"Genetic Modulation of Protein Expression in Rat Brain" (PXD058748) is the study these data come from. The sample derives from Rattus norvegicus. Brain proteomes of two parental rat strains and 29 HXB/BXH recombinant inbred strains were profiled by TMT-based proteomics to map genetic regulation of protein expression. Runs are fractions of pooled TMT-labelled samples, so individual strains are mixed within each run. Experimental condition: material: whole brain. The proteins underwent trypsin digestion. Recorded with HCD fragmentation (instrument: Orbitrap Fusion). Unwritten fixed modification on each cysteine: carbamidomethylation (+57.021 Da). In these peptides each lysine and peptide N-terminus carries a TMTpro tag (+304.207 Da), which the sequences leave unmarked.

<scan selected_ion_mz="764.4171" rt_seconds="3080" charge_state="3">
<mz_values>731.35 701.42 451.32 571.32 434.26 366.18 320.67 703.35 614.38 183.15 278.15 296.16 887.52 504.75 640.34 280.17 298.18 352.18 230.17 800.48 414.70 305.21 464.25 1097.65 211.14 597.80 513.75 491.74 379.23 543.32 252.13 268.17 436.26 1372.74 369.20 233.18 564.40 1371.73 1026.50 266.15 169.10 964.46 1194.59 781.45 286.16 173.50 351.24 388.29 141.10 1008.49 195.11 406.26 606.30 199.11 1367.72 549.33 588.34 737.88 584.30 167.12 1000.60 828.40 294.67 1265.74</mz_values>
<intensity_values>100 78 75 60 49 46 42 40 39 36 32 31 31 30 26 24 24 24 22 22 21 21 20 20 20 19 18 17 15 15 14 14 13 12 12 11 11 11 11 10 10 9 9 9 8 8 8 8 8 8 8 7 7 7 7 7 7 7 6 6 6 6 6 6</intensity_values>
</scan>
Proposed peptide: EHCPPTPAPLSVSYK
Assignment confidence: confident
Other possibilities: none
Modifications: only the fixed ones
Chemical formula: C91[13C]14H165N21[15N]4O29S
Theoretical neutral mass: 2290.2277 Da
Intensity explained: 76%
Backbone bonds with an ion: 12 of 14
Protein: Similar to CG31653-PA, isoform CRA_a (Bltp3b, A6IFS5)
Position in protein: 1087-1101
Taxon: Rattus norvegicus
Precursor neutral mass: 2290.229 Da
Assigned peaks:
141.10	internal-PA-CO
167.12	internal-PP-CO
169.10	internal-PA
183.15	internal-PL-CO
195.11	internal-PP
199.11	internal-PT
211.14	internal-PL
266.15	internal-PAP
278.15	internal-PPT-H2O
280.17	internal-PLS-H2O
286.16	b2++
296.16	internal-PPT
298.18	internal-PLS
305.21	tag ion
366.18	b3++
379.23	internal-PAPL
406.26	a1+
414.70	b4++
434.26	b1+
451.32	y1+
464.25	internal-PPTPA
504.75	b6-H2O++
513.75	b6++
543.32	a2+
549.33	y7++
571.32	b2+
597.80	b8++
614.38	y2+
701.42	y3+
703.35	a3+
731.35	b3+
800.48	y4+
828.40	b4+
887.52	y5+
1000.60	y6+
1008.49	b6-H2O+
1026.50	b6+
1097.65	y7+
1194.59	b8+
1265.74	y9+